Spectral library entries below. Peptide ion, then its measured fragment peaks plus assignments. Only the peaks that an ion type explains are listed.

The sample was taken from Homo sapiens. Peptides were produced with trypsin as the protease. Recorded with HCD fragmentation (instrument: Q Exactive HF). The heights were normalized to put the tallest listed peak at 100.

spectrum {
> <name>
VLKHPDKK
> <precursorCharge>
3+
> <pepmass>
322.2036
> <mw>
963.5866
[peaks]
70.066/20 imm P
72.081/100 imm V
74.061/27 y1(2+)
84.081/34 imm K-NH3
86.097/38 imm L/I
110.072/11 imm H
129.102/54 y1-H2O
130.086/8 y1-NH3
147.113/14 y1
185.165/21 a2
213.160/2 b2
235.143/4 y4-H2O(2+)
242.187/7 int LK
244.149/9 y4(2+)
257.198/3 y2-H2O
275.208/11 y2
303.673/3 y5-H2O(2+)
312.678/7 y5(2+)
345.697/3 b6(2+)
350.149/2 int HPD
390.236/3 y3
424.262/4 y7-H2O(2+)
433.262/9 y7(2+)
460.306/3 b4-H2O
469.279/3 y4-H2O
487.287/17 y4
606.336/7 y5-H2O
624.346/10 y5
}
Certainty: very strong

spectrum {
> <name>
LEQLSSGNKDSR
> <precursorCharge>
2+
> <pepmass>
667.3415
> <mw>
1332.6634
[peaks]
101.071/36 imm Q
112.087/10 imm R-NH3
175.119/64 y1
215.140/26 a2
242.151/11 int QL
243.133/17 b2
262.152/85 y2
371.193/39 b3
377.178/10 y3
537.765/27 y10-NH3(2+)
546.276/27 y10(2+)
610.799/16 y11(2+)
658.829/19 p-NH3(2+)
676.334/21 y6
763.369/37 y7
850.402/100 y8
963.484/54 y9
1072.534/23 b10
1091.536/18 y10
}
Certainty: very strong

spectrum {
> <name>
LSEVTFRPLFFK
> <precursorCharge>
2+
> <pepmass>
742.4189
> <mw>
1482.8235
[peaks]
120.081/100 imm F
129.102/92 y1-H2O
130.086/41 y1-NH3
147.113/66 y1
173.129/41 a2
183.113/35 b2-H2O
199.072/11 int SE-H2O
201.124/53 b2
211.145/10 int PL
217.082/17 int SE
294.182/51 y2
312.156/55 b3-H2O
316.151/11 int SEV
330.167/31 b3
441.256/14 y3
577.844/13 y9(2+)
642.363/20 y10(2+)
651.389/21 y5
685.878/30 y11(2+)
686.382/36 y11(2+)+i
807.487/11 y6
833.449/26 b7
954.564/32 y7
1015.594/14 a9
1038.577/10 y8-NH3
1043.590/21 b9
1055.604/94 y8
1154.677/47 y9
1162.665/26 a10
1190.655/44 b10
1283.720/29 y10
1309.737/23 a11
1337.735/17 b11
1370.748/31 y11
}
Certainty: very strong